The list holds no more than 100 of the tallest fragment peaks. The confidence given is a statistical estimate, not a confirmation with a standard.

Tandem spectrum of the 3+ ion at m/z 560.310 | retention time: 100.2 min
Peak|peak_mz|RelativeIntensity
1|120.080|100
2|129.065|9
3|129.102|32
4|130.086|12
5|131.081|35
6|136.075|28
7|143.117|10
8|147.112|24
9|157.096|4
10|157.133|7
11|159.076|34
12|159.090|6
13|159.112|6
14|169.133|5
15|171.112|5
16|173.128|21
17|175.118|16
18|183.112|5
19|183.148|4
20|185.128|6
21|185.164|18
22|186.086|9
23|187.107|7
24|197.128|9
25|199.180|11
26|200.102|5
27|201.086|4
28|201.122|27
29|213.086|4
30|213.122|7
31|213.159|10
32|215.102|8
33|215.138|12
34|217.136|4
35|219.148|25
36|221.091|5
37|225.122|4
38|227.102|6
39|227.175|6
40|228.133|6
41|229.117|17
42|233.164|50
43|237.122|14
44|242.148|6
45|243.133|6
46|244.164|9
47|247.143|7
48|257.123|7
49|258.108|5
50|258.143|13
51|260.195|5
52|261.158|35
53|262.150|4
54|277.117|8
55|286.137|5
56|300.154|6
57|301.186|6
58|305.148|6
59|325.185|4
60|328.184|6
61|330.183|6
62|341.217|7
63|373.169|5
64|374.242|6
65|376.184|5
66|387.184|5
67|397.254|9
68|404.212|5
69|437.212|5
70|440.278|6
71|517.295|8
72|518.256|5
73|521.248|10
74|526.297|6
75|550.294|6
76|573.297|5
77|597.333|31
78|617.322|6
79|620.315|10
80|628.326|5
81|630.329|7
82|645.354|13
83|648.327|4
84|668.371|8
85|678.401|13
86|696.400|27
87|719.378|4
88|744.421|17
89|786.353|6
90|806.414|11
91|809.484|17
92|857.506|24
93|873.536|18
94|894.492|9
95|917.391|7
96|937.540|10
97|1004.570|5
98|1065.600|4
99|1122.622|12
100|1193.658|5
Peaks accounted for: 147.112 y1+ +K, 260.195 y2+ +I, 397.254 y3+ +H, 526.297 y4+ +E, 597.333 y5+ +A, 696.400 y6+ +V, 809.484 y7+ +I, 937.540 y8+ +Q, 1065.600 y10+ +GA, 1122.622 y11+ +G, 1193.658 y12+ +A, 159.076 b2+ +SA, 258.143 b3+ +V, 373.169 b4+ +D, 129.102 y1-H2O+, 130.086 y1-NH3+, 131.081 a2+, 186.086 internal AGG, 242.148 internal LAG, 257.123 internal GAQ, 286.137 internal AVD, 300.154 internal DLA, 328.184 internal VDL, 341.217 internal QIV, 437.212 internal VAEH
Rank 1: SAVDLAGGAQIVAEHIK 0.99
Mods: none
Calculated mass: 1677.9050 Da
Explained intensity: 29%
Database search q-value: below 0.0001
Protein: Rap1 GTPase-GDP dissociation stimulator 1 (RAP1GDS1, A0A671UIR1)
Location: 125-141
Species: Sparus aurata
Measured neutral mass: 1677.908 Da
Stretches of unproven order: S1-A2, G8-A9

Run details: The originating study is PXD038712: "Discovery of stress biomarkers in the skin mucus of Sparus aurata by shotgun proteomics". The sample material stems from Sparus aurata. Gilthead seabream were exposed to mild and more intense levels of different stressors (overcrowding, repeated net-handling, hypoxia) in triplicate tanks, with four fish per tank sampled. Skin mucus proteomes were profiled by shotgun proteomics to find minimally invasive stress biomarkers and stress-related pathway changes. Sample details: material: skin mucus; treatment: hypoxia. Proteins were proteolysed with trypsin. The peptides were measured on Q Exactive.